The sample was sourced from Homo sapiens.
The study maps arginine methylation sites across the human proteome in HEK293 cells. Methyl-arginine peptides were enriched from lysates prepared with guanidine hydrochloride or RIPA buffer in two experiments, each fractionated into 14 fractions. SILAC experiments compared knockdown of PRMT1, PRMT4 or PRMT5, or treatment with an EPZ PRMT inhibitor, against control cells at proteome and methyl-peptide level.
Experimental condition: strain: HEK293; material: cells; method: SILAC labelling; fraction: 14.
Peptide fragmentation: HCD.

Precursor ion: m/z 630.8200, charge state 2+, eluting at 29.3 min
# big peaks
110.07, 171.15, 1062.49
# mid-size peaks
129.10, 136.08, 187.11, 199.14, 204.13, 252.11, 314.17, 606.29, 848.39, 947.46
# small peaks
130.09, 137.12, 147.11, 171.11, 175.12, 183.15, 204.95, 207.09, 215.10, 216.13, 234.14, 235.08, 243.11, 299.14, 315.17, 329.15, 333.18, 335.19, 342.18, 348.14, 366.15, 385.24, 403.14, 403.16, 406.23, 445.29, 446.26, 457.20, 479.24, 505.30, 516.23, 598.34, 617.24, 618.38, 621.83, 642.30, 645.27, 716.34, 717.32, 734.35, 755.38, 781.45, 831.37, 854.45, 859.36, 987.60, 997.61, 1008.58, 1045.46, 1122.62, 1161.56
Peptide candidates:
1. VVDVNQC[Carbamidomethyl]LEGK | 90%
Intensity explained: 67%; Cleavages seen: 10 of 10; Organism: Homo sapiens
Peak annotations: 147.11 y1+, 204.13 y2+, 333.18 y3+, 446.26 y4+, 606.29 y5+, 734.35 y6+, 848.39 y7+, 947.46 y8+, 1062.49 y9+, 1161.56 y10+, 199.14 b2+, 314.17 b3+, 129.10 y1-H2O+, 130.09 y1-NH3+, 187.11 y2-NH3+, 315.17 y3-H2O+, 716.34 y6-H2O+, 717.32 y6-NH3+, 831.37 y7-NH3+, 1045.46 y9-NH3+, 171.15 a2+, 215.10 int(VD), 243.11 int(NQ), 329.15 int(DVN), 342.18 int(VNQ), 403.14 int(NQC[Carbamidomethyl]), 403.16 int(C[Carbamidomethyl]LE), 457.20 int(DVNQ), 516.23 int(NQC[Carbamidomethyl]L)